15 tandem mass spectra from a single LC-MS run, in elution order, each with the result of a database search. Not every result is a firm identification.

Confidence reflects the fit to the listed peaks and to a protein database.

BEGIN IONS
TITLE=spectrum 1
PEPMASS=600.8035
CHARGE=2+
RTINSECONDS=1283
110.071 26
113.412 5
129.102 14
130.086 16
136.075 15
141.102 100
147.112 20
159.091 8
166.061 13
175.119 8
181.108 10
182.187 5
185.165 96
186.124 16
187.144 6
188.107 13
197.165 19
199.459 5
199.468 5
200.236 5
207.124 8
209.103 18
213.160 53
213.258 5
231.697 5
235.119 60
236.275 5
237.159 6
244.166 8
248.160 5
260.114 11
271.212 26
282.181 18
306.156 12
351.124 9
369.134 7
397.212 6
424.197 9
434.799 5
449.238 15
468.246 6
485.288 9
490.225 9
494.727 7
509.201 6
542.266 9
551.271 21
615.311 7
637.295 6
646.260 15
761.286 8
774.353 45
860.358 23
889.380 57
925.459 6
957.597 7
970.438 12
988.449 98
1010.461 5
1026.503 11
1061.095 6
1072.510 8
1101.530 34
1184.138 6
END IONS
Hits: {"VLVDHFGYTK plus a sodium ion in place of a proton (+21.982 Da), site not determined": 0.90}
Identified fragments:
imm. H	110.071
y1-H2O	129.102
y1-NH3	130.086
imm. Y	136.075
y1	147.112
a2	185.165
b2	213.160
y2	248.160
b4	449.238
y4	468.246
y8++	494.727
y9-H2O++	542.266
y9++	551.271
y5	615.311
y7	889.380
y8-H2O	970.438
y8	988.449
y9	1101.530

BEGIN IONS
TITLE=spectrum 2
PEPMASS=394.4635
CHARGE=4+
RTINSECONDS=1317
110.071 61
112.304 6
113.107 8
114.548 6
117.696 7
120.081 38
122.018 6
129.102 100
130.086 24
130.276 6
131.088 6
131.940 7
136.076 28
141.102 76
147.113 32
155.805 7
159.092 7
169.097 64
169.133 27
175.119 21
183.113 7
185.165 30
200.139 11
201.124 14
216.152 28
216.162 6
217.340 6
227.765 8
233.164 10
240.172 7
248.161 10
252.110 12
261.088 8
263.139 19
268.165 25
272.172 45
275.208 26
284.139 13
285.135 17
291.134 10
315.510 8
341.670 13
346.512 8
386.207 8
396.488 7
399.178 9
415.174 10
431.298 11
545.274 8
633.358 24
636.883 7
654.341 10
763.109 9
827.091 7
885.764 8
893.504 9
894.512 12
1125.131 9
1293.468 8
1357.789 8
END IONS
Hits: {"[Delta:H(2)C(2)]-AAVYNHFISDGVKK": 0.85, "another sequence or form": 0.15}
Identified fragments:
imm. H	110.071
imm. F	120.081
y1-H2O	129.102
y1-NH3	130.086
y1-NH3 13C	131.088
imm. Y	136.076
a2	141.102
y1	147.113
b2	169.097
int(IS-H2O)	183.113
int(IS)	201.124
y4++	216.152
a3	240.172
int(NH)	252.110
int(VY)	263.139
b3	268.165
y2	275.208
int(HF)	285.135
b6++	341.670
int(NHF)	399.178
int(YNH)	415.174
y4	431.298
b5	545.274
y6	633.358
y11++	654.341
y8	893.504

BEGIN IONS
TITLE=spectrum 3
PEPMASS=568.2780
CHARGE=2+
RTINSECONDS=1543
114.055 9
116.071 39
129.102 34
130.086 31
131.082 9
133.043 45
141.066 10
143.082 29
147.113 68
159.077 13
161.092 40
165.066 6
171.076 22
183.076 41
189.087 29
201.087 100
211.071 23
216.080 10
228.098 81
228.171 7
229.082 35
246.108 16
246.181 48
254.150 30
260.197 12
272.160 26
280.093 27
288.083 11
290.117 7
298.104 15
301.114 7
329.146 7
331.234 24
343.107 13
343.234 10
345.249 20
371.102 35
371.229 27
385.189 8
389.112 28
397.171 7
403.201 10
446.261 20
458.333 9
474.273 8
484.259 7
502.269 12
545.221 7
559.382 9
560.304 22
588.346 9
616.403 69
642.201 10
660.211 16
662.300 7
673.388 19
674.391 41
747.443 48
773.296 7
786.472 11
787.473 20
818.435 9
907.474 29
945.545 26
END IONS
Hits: {"[Delta:H(2)C(2)]-DSC[Carbamidomethyl]MGTLVVK": 0.85, "another sequence or form": 0.15}
Identified fragments:
a1	114.055
y1-H2O	129.102
y1-NH3	130.086
imm. C(cam)	133.043
y1	147.113
a2	201.087
b2-H2O	211.071
y2-H2O	228.171
b2	229.082
y2	246.181
int(GTL-H2O)	254.150
int(GTL)	272.160
int(MGT)	290.117
y3	345.249
b3-H2O	371.102
int(GTLV)	371.229
b3	389.112
int(MGTL)	403.201
y4	458.333
y5	559.382
y6	616.403
b6-H2O	660.211
y7	747.443
b7-H2O	773.296
y8	907.474

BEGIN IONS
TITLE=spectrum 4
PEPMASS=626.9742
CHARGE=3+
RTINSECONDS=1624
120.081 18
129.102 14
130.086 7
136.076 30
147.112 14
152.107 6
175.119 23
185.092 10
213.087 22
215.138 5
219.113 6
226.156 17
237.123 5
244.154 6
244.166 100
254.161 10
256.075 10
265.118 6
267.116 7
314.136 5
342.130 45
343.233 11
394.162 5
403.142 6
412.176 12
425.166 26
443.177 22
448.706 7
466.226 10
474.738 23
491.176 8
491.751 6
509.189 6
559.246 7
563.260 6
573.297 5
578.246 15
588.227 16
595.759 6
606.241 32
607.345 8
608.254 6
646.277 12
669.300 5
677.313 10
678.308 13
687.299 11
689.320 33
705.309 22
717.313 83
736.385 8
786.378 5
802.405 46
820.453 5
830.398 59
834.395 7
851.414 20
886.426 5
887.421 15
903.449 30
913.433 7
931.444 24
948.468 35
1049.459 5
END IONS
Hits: {"YETPQREESSEVSLPK": 0.35, "another sequence or form": 0.65}
Identified fragments:
y1-H2O	129.102
y1-NH3	130.086
imm. Y	136.076
y1	147.112
y2-H2O	226.156
y2	244.166
a2	265.118
b3	394.162
b10-NH3++	595.759

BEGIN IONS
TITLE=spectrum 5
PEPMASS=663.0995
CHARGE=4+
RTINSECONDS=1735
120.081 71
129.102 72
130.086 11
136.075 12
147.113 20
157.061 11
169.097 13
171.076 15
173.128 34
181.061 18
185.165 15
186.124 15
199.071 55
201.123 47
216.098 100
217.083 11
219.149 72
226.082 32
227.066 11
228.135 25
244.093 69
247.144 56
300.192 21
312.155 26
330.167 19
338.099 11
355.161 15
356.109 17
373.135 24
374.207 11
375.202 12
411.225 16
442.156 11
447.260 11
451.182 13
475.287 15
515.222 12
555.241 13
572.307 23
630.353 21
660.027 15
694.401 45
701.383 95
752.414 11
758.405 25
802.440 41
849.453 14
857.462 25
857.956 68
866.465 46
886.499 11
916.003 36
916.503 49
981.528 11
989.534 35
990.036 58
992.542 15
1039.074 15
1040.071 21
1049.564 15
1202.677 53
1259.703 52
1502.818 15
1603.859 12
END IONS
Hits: unassigned

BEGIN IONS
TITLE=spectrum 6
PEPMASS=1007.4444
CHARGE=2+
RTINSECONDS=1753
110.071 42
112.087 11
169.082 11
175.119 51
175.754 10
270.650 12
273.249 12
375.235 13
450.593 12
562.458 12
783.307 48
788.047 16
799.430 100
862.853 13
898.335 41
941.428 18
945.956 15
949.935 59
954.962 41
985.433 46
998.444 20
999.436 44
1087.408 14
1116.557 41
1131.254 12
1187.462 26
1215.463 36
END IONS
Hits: {"DFVHFDDTSEPPTETVR with a sodium ion in place of a proton (+21.982 Da) (unlocalised)": 0.40, "another sequence or form": 0.60}
Identified fragments:
imm. H	110.071
imm. R-NH3	112.087
y1	175.119
y3	375.235
b6	783.307
y7	799.430
b7	898.335
precursor-H2O++	998.444
y10	1116.557
a10	1187.462
b10	1215.463

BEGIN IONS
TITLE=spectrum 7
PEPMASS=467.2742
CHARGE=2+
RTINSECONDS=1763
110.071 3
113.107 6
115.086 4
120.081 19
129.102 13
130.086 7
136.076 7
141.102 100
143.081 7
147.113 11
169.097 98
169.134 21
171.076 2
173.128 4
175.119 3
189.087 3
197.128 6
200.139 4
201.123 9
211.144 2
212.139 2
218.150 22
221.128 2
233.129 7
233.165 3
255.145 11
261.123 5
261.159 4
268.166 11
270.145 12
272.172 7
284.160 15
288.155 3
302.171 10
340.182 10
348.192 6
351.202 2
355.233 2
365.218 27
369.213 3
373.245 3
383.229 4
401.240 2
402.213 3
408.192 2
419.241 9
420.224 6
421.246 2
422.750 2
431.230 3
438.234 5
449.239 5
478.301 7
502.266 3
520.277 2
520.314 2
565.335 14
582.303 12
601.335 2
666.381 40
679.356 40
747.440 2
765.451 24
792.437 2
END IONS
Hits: {"[Delta:H(2)C(2)]-AAVTSLFAK": 0.85, "another sequence or form": 0.15}
Identified fragments:
imm. F	120.081
y1-H2O	129.102
y1-NH3	130.086
a2	141.102
y1	147.113
b2	169.097
int(TS-H2O)	171.076
int(TS)	189.087
y2-H2O	200.139
y2-NH3	201.123
y2	218.150
int(LF-CO)	233.165
int(LF)	261.159
b3	268.166
int(VTS-H2O)	270.145
int(TSL-H2O)	284.160
int(VTS)	288.155
int(TSL)	302.171
y3-NH3	348.192
b4-H2O	351.202
y3	365.218
b4	369.213
y7++	383.229
int(VTSL)	401.240
b5-H2O	438.234
int(TSLF)	449.239
y4	478.301
y5	565.335
y6	666.381
y7-H2O	747.440
y7	765.451

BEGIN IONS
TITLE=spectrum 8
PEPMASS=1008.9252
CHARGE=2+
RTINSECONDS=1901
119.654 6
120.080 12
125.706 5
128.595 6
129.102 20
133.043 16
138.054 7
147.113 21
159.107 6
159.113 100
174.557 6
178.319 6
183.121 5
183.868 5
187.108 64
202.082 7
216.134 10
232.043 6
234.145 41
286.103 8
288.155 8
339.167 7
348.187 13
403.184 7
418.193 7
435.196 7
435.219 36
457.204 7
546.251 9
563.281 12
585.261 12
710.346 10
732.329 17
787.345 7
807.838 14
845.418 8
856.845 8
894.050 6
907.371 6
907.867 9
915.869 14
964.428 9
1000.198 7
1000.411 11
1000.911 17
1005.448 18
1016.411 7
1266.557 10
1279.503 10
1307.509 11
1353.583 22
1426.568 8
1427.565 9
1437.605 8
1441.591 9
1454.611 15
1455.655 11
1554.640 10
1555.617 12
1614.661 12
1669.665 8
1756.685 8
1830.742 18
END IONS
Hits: no peptide assigned

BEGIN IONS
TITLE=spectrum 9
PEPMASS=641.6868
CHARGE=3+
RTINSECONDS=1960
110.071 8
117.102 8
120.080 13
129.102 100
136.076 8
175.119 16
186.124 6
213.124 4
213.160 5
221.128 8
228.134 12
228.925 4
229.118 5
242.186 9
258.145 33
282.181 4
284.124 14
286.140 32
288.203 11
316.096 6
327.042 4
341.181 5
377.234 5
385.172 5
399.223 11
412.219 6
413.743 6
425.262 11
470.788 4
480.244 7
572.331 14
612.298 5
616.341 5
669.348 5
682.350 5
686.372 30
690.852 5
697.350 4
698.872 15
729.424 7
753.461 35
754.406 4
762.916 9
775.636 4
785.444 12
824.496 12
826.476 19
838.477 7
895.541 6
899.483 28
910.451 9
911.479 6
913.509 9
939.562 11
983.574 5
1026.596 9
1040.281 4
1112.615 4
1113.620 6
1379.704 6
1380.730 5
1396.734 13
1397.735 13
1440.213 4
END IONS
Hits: {"[Carbamidomethyl]-VELKPGETLNVNFHLR": 0.60, "VE[Carbamidomethyl]LKPGETLNVNFHLR": 0.10, "another sequence or form": 0.30}
Localization is not certain.
Identified fragments (top candidate):
imm. H	110.071
imm. F	120.080
a1	129.102
y1	175.119
int(LN)	228.134
int(LK)	242.186
a2	258.145
int(PGE)	284.124
b2	286.140
y2	288.203
int(PGET)	385.172
b3	399.223
int(KPGE)	412.219
y3	425.262
y4	572.331
int(PGETLN)	612.298
y5-NH3	669.348
y5	686.372
y12++	698.872
y13-NH3++	754.406
y13++	762.916
y6	785.444
y7	899.483
b8	911.479
y9	1113.620
y12-NH3	1379.704
y12	1396.734
y12 13C	1397.735

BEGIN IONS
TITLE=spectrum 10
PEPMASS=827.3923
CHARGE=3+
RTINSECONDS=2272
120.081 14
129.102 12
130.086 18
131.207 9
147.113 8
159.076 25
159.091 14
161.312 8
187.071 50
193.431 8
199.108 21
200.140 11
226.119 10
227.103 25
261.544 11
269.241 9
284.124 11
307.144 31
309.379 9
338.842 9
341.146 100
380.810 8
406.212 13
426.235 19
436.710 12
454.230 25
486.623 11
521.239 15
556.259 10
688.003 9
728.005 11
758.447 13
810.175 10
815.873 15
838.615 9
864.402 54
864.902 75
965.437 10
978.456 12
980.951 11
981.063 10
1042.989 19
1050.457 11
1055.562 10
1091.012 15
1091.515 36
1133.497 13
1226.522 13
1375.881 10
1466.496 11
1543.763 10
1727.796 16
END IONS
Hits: {"DAIPENLPPLTADFAEDKDVC[Carbamidomethyl]K plus a sodium ion in place of a proton (+21.982 Da), site not determined": 0.40, "another sequence or form": 0.60}
Identified fragments:
imm. F	120.081
y1-H2O	129.102
y1-NH3	130.086
y1	147.113
a2	159.076
b2	187.071
y2	307.144
int(PEN)	341.146
y3	406.212
int(IPEN)	454.230
y4	521.239
y14++	815.873
y15++	864.402
y15++ 13C	864.902
y19++	1091.012
y19++ 13C	1091.515
y9	1133.497
y15	1727.796

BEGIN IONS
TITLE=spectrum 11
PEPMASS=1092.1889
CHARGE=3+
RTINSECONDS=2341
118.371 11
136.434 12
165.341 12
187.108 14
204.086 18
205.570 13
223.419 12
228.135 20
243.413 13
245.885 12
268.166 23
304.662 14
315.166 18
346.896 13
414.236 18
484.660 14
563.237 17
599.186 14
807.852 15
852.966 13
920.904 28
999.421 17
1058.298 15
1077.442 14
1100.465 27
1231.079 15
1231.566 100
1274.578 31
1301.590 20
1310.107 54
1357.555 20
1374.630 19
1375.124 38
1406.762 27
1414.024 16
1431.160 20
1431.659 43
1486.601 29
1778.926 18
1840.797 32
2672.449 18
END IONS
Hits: unidentified

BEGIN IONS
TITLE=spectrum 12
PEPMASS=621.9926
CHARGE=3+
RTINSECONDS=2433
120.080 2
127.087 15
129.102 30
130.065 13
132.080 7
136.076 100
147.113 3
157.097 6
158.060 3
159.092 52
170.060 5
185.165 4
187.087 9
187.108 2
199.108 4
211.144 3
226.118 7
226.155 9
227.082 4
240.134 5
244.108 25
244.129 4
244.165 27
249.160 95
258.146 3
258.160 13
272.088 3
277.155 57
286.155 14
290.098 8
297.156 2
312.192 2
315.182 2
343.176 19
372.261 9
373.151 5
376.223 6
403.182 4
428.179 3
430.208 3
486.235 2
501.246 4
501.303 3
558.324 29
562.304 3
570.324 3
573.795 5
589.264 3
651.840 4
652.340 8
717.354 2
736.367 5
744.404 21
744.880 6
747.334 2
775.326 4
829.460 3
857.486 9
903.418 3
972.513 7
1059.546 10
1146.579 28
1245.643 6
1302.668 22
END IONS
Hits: {"YLVWGVSSDLWGEKPK": 0.99}
Identified fragments:
y1-H2O	129.102
imm. Y	136.076
y1	147.113
int(GV)	157.097
imm. W	159.092
int(VS)	187.108
int(GVS-H2O)	226.118
y2-H2O	226.155
int(EK-H2O)	240.134
int(WG)	244.108
int(GVS)	244.129
y2	244.165
a2	249.160
int(EK)	258.146
int(VW-CO)	258.160
int(SSD-H2O)	272.088
b2	277.155
int(VW)	286.155
int(SSD)	290.098
int(VWG)	343.176
y3	372.261
int(WGE)	373.151
b3	376.223
int(SSDL)	403.182
int(WGVS)	430.208
int(LWGE)	486.235
int(WGEK)	501.246
y4	501.303
y5	558.324
b4	562.304
y10++	573.795
y12++	651.840
y13-NH3++	736.367
y6	744.404
y13++	744.880
y7	857.486
y8	972.513
y9	1059.546
y10	1146.579
y11	1245.643
y12	1302.668

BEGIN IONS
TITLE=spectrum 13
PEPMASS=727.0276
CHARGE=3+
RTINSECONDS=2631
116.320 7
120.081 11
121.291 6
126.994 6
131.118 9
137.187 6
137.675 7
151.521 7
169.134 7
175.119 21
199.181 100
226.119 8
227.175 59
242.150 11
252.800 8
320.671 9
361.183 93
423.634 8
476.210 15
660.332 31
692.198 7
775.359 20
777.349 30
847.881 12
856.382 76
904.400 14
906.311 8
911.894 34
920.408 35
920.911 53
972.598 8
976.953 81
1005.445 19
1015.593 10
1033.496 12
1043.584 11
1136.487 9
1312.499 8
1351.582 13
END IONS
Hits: unidentified

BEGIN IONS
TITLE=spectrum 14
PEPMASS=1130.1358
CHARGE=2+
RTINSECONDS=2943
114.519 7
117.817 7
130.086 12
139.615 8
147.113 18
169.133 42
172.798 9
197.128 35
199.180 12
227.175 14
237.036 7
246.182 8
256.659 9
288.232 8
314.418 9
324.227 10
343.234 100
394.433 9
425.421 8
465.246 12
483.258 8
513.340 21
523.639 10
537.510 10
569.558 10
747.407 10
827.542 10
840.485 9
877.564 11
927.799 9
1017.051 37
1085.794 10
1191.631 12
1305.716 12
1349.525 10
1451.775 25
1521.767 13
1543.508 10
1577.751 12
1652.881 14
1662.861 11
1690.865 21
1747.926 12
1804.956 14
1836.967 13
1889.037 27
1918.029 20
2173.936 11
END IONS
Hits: {"LLPVGQTVFITIETPDGIPVK + a sodium ion in place of a proton (+21.982 Da) (site open)": 0.90}
Identified fragments:
y1-NH3	130.086
y1	147.113
int(PV-CO)	169.133
int(PV)	197.128
a2	199.180
b2	227.175
y2	246.182
b3	324.227
y3	343.234
int(PVGQT)	483.258
y5	513.340
y7	747.407
y19++	1017.051
y11	1191.631
y13	1451.775
y17	1836.967
y18-H2O	1918.029

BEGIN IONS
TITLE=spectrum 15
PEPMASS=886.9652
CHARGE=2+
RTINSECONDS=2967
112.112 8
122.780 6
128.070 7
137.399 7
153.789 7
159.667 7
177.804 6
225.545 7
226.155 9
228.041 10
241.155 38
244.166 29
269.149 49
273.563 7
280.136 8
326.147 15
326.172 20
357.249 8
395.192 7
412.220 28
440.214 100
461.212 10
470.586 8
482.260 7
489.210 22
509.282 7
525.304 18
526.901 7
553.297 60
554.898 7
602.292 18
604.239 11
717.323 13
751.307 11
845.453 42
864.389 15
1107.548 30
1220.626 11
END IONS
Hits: {"[Delta:H(2)C(2)]-IEGNLIFDPNNYLPK": 0.90}
Identified fragments:
a1	112.112
y2-H2O	226.155
a2	241.155
y2	244.166
b2	269.149
int(PNN)	326.147
b3	326.172
y3	357.249
a4	412.220
b4	440.214
int(PNNY)	489.210
a5	525.304
b5	553.297
int(PNNYL)	602.292
y7	845.453
y9	1107.548
y10	1220.626

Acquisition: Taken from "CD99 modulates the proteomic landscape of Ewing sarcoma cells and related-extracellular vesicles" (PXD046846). Derived from Homo sapiens. Experimental condition: strain: TC-71; material: extracellular vesicles from cell culture medium; health: Ewing sarcoma; medium: IMDM with 10% vesicle-depleted fetal bovine serum; time: 24 h conditioning; extract: RIPA lysate, tryptic digest. Protease: trypsin. Run on Q Exactive.